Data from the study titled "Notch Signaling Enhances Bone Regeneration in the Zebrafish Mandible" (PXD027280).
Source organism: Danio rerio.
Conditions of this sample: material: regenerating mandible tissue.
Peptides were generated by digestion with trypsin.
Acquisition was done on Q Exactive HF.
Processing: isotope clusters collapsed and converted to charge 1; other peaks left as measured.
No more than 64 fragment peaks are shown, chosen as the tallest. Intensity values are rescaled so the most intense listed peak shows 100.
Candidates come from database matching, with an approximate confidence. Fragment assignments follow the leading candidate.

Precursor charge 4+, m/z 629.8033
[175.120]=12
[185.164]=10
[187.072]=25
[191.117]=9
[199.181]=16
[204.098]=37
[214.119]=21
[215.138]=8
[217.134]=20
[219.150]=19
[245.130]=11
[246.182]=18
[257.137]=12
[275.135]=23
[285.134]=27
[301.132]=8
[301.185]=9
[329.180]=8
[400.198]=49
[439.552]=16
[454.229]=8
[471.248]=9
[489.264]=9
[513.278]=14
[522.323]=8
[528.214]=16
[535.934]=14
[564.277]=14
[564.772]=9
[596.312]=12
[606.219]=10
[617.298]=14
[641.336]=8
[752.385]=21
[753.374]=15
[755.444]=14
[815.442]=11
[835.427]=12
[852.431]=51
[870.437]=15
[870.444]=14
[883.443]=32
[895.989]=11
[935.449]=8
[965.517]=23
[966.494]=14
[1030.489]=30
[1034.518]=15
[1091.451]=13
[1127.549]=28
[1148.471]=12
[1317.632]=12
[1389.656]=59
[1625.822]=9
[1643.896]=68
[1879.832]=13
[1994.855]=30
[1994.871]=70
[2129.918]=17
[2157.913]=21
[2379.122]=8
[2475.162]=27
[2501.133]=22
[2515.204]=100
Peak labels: y2 +VK at 246.182; y4 +YL at 522.323; y6 +DD at 752.385; y8 +FM at 1030.489; y9 +P at 1127.549; y9++ at 564.277; y13++ at 835.427; y18 at 2379.122; b2 +HF at 285.134; b4 +NE at 528.214; b8 at 1091.451; b10 +LK(+57.02) at 1389.656; b14 at 1879.832; b15 +D at 1994.871; b16 +Y at 2157.913; a2 at 257.137; int. PFMDD at 606.219
Candidates: {"HFNEYRDELK(+57.02)PFMDDYLVK": 0.50, "HFNEYRDE(+57.02)LKPFMDDYLVK": 0.10, "HFNEYRD(+57.02)ELKPFMDDYLVK": 0.10, "another sequence or form": 0.30}
Measured neutral mass: 2515.184 Da